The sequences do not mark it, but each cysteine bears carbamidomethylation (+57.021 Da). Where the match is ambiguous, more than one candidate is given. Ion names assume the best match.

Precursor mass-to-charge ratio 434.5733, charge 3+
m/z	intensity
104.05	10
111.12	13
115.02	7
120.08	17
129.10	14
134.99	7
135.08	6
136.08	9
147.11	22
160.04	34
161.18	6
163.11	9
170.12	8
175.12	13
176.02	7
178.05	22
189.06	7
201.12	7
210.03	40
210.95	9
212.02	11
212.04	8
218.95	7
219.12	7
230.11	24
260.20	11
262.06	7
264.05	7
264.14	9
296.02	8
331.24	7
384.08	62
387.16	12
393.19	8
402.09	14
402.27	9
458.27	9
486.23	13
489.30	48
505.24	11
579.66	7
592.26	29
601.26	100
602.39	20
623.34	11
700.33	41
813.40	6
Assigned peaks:
- 147.11: y1
- 260.20: y2
- 331.24: y3
- 402.27: y4
- 489.30: y5
- 602.39: y6
- 458.27: y9^2+
- 387.16: b3
- 486.23: b4
- 601.26: b5
- 700.33: b6
- 813.40: b7
- 129.10: y1-H2O
- 230.11: int(SAA)
Sequences that fit: {"DRDVDVLSAALK": "confident, 99%"}
Mods: none; Molecular formula: C55H96N16O20; Calculated monoisotopic mass: 1300.6987 Da; Precursor error: -0.5 ppm; Matched intensity: 43%; Source protein: Mitochondrial potassium channel (CCDC51, Q96ER9); Taxon: Homo sapiens; Observed mass: 1300.698 Da; Stretches of unproven order: D1-D3

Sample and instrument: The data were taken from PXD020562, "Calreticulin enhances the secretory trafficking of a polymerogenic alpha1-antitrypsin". Taxon: Homo sapiens. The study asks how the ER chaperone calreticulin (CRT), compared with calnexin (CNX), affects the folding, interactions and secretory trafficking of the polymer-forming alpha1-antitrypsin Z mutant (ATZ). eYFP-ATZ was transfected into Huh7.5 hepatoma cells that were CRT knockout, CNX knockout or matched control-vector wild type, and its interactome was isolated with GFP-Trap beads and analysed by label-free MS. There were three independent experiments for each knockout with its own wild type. Recorded for this sample: strain: Huh7.5; material: hepatoma cells; treatment: transfected with eYFP-ATZ; extract: GFP-Trap pull-down of eYFP-ATZ. Protease for the digest: trypsin. The spectra were recorded with HCD fragmentation.